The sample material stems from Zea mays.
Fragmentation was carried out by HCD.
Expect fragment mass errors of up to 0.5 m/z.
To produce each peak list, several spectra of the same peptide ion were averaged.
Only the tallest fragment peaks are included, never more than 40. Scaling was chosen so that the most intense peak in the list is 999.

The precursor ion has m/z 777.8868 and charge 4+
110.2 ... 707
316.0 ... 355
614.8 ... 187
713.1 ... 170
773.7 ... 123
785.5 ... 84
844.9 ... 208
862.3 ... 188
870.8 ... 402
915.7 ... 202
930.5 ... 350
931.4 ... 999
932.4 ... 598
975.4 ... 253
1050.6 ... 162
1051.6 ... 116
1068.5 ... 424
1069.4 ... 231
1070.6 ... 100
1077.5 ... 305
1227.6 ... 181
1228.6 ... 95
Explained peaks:
mz,ion
931.4,y7
1068.5,y8
1050.6,y8-H2O
773.7,parent-H2O^4+
110.2,imm. H
932.4,y7 iso1
1051.6,y8-H2O iso1
1069.4,y8 iso1
Sequences that fit: {"SDGFHGIFLHDPVSFTAVLHPEYFTFK": "60%", "other": "40%"}